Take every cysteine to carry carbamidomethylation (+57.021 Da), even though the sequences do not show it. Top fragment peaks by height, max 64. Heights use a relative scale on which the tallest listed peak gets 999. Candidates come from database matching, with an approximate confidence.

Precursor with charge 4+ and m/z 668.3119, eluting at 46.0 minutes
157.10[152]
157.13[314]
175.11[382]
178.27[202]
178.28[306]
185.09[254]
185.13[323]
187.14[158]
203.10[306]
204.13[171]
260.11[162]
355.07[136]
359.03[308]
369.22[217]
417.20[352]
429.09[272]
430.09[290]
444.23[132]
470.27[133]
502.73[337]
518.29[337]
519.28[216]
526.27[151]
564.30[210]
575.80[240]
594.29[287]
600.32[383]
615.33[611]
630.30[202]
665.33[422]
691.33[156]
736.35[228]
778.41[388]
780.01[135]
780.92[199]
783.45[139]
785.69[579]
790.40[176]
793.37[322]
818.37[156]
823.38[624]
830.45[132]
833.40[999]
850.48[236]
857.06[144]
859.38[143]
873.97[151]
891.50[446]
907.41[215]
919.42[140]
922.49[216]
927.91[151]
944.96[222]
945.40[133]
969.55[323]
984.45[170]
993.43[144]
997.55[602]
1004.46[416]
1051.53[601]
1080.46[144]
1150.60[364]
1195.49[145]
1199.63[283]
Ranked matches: {"TTLCQVLHAVSHQDSCPGDSSSVGK": 0.99}
Modified residues: only the fixed ones
Formula: C108H176N34O41S2
Precursor mass error: +0.4 ppm
Bonds covered: 13 of 24
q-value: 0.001
Precursor neutral mass: 2669.218 Da
Peptide ends: one end was not made by the enzyme
Residues the ladder does not order: C4-V6, A9-Q13, G18-D19, S20-V23, G24-K25
Peaks accounted for:
175.11	a2
185.09	b2-H2O
203.10	b2
204.13	y2
417.20	y9²⁺
564.30	y6
736.35	y8
785.69	y22³⁺
823.38	y23³⁺
833.40	y9
857.06	y24³⁺
859.38	y17²⁺
919.42	b16²⁺
927.91	y18²⁺
984.45	y19²⁺
993.43	y10
1080.46	y11
1195.49	y12

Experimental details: Proteins were subjected to digestion with trypsin. Instrument = Orbitrap Fusion Lumos.